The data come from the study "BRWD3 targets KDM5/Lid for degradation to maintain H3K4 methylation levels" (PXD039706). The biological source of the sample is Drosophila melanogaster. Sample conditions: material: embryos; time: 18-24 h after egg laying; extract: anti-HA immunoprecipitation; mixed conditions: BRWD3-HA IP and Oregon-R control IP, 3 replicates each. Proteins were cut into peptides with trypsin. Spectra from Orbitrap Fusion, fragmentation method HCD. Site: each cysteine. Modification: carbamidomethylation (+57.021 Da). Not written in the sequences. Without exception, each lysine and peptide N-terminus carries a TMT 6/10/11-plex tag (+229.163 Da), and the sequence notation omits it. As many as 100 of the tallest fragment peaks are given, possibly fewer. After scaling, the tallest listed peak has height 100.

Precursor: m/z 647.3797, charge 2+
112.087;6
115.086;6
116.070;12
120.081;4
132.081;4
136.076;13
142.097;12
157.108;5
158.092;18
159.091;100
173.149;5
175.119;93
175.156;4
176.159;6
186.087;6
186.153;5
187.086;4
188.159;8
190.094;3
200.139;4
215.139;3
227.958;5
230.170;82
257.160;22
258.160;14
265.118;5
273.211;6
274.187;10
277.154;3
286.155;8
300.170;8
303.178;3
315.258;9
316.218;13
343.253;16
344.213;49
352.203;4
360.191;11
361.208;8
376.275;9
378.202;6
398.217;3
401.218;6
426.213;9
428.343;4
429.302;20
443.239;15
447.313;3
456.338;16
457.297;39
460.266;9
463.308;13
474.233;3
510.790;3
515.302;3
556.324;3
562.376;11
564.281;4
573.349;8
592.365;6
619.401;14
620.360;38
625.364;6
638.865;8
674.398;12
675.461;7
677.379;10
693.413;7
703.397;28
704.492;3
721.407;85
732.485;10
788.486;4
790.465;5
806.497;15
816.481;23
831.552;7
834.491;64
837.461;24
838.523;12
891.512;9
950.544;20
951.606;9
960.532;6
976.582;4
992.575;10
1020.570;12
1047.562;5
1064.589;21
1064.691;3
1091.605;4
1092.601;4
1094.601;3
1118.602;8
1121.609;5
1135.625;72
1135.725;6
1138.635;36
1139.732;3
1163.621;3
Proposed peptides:
1) NIYTLWVR (confident)
Elemental formula: C59[13C]4H97N14[15N]O14
Calculated mass: 1292.7444 Da
Precursor error: +0.3 ppm
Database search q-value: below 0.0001
Species: Drosophila melanogaster
Neutral mass: 1292.745 Da
Marked peaks: 112.087 is imm R-NH3 | 136.076 is imm Y | 157.108 is y1-H2O | 158.092 is y1-NH3 | 159.091 is imm W | 175.119 is y1 | 215.139 is int. TL | 230.170 is intact tag | 257.160 is y2-NH3 | 258.160 is int. WV-CO | 265.118 is int. YT | 274.187 is y2 | 277.154 is int. IY | 286.155 is int. WV | 300.170 is int. LW | 316.218 is a1 | 344.213 is b1 | 360.191 is int. IYT-H2O | 378.202 is int. IYT | 401.218 is int. TLW | 429.302 is a2 | 443.239 is y3-NH3 | 457.297 is b2 | 460.266 is y3 | 556.324 is y4-NH3 | 564.281 is int. YTLW | 573.349 is y4 | 592.365 is a3 | 620.360 is b3 | 638.865 is parent-NH3^2 | 674.398 is y5 | 693.413 is a4 | 703.397 is b4-H2O | 721.407 is b4 | 806.497 is a5 | 816.481 is b5-H2O | 834.491 is b5 | 837.461 is y6 | 950.544 is y7 | 992.575 is a6 | 1020.570 is b6